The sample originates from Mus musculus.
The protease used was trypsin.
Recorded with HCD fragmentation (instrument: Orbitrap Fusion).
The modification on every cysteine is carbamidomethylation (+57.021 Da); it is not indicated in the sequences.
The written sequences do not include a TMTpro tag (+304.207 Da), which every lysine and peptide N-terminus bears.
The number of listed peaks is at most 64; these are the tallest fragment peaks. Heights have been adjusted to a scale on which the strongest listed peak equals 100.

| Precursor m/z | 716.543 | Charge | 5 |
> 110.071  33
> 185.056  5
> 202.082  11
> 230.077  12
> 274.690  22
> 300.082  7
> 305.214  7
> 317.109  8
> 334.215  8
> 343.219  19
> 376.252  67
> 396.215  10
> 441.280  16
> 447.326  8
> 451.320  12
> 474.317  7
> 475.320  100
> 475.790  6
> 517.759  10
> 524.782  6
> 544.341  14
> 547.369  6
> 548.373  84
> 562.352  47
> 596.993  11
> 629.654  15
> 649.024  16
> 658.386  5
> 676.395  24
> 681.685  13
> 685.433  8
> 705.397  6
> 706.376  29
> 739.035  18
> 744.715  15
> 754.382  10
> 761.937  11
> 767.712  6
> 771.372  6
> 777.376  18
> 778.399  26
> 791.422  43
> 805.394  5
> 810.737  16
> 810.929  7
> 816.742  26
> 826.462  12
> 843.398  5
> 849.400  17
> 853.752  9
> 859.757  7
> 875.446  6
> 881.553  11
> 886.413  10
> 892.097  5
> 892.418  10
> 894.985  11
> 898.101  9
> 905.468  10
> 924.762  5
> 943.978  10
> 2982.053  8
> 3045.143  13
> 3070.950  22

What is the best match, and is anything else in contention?
AVSNDNEDTNGDGVHEITSRDS[Phospho]PVHPK (prob. 98%)

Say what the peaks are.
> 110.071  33 imm. H
> 185.056  5 n/a
> 202.082  11 SN internal
> 230.077  12 ND internal
> 274.690  22 y2++
> 300.082  7 n/a
> 305.214  7 tag ion
> 317.109  8 SND internal
> 334.215  8 n/a
> 343.219  19 y3++
> 376.252  67 b1
> 396.215  10 n/a
> 441.280  16 y5++
> 447.326  8 a2
> 451.320  12 y1
> 474.317  7 n/a
> 475.320  100 b2
> 475.790  6 y6-H3PO4++
> 517.759  10 n/a
> 524.782  6 y6++
> 544.341  14 b3-H2O
> 547.369  6 n/a
> 548.373  84 y2
> 562.352  47 b3
> 596.993  11 n/a
> 629.654  15 y13+++
> 649.024  16 n/a
> 658.386  5 b4-H2O
> 676.395  24 b4
> 681.685  13 y15+++
> 685.433  8 y3
> 705.397  6 y10-H3PO4++
> 706.376  29 n/a
> 739.035  18 y17+++
> 744.715  15 n/a
> 754.382  10 y10++
> 761.937  11 y11-H3PO4++
> 767.712  6 n/a
> 771.372  6 n/a
> 777.376  18 n/a
> 778.399  26 n/a
> 791.422  43 b5
> 805.394  5 n/a
> 810.737  16 y19+++
> 810.929  7 y11++
> 816.742  26 n/a
> 826.462  12 y12-H3PO4++
> 843.398  5 n/a
> 849.400  17 n/a
> 853.752  9 n/a
> 859.757  7 n/a
> 875.446  6 y12++
> 881.553  11 y5
> 886.413  10 n/a
> 892.097  5 n/a
> 892.418  10 n/a
> 894.985  11 y13-H3PO4++
> 898.101  9 n/a
> 905.468  10 b6
> 924.762  5 n/a
> 943.978  10 y13++
> 2982.053  8 n/a
> 3045.143  13 n/a
> 3070.950  22 n/a